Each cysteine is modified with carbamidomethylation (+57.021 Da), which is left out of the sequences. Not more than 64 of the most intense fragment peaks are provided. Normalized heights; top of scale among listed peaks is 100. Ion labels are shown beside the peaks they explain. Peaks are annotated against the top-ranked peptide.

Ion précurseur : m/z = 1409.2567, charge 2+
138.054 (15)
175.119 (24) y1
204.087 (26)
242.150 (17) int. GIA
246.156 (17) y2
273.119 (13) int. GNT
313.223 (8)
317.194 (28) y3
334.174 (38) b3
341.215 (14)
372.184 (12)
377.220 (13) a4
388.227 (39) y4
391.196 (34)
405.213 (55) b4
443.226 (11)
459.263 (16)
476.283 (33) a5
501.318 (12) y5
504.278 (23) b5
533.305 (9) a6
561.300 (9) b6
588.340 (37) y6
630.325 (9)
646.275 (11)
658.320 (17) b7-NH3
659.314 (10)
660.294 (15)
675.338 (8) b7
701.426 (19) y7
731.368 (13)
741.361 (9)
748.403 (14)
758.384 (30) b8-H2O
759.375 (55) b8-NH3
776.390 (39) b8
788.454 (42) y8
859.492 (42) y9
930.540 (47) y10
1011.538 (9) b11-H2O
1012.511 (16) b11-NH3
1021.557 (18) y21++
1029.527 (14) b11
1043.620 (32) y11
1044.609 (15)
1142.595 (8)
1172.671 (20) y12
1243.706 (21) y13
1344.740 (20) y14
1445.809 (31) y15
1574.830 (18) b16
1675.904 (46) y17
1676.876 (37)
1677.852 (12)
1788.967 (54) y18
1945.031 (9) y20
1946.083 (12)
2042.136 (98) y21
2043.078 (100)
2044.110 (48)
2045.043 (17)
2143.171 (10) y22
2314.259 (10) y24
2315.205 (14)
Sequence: YGIAVGNTPGVLTETTAELAASLSLAAAR (0.99)
Mods: none | Molecular formula: C123H205N33O42 | Mass error: +2.4 ppm | Bond coverage: 24 of 28 | Measured neutral mass: 2816.499 Da

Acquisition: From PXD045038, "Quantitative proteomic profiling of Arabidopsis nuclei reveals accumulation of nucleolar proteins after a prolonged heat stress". Species of origin: Arabidopsis thaliana. The study asks how heat stress changes the nuclear proteome of Arabidopsis seedlings. Nuclei were isolated from 15-day-old Col-0 seedlings at 22 °C, after 37 °C for 4 h or 24 h, and after 24 h recovery at 22 °C, with three biological replicates each, and analysed by label-free quantification. Recorded for this sample: strain: Col-0; material: seedling nuclei; time: 15-day-old seedlings; medium: MS medium with 1% sucrose; extract: nuclear protein extract. Protease: trypsin. Mass spectrometer: Q Exactive Plus.